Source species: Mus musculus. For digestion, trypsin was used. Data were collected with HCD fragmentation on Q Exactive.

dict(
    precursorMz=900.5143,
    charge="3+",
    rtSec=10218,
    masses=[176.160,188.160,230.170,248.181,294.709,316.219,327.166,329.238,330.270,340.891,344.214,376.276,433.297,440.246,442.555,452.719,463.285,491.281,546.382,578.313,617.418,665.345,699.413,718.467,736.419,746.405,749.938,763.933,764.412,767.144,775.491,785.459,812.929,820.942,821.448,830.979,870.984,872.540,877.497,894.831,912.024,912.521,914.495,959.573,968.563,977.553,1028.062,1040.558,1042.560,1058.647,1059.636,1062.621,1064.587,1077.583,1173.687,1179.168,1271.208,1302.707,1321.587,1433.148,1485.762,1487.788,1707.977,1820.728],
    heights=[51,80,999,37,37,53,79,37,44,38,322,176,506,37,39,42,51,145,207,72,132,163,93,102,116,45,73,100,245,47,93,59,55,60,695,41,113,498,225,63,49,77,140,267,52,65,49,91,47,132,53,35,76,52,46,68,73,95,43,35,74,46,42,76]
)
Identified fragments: tag ion 230.170; a1 316.219; int PGTA 327.166; b1 344.214; y1 376.276; y2 433.297; int PGTAI 440.246; a2 463.285; b2 491.281; y3 546.382; b3 578.313; y4 617.418; b4 665.345; b8^2 699.413; y5 718.467; a5 736.419; b5-H2O 746.405; b9^2 763.933; b5 764.412; y6 775.491; b10-NH3^2 812.929; b10^2 821.448; b11^2 870.984; y7 872.540; b6 877.497; prec-NH3^3 894.831; y13^2 912.024; y13^2 isotope 912.521; b12^2 914.495; y8 959.573; y14^2 968.563; b7 1040.558; y9 1058.647; y9 isotope 1059.636; b16^2 1077.583; y11 1302.707
Leading candidate: [+229.1629]-NFSSVLYK[+229.1629]EDVSPGTAIGK[+229.1629]
Match confidence: secure
Modified residues: a TMT 6/10/11-plex tag on the N-terminus, a TMT 6/10/11-plex tag on K8 and a TMT 6/10/11-plex tag on K19; Formula: C114[13C]12H202N25[15N]3O36; Monoisotopic mass: 2698.5150 Da; Precursor mass error: +2.2 ppm; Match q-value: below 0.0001; Species: Mus musculus; Observed mass: 2698.521 Da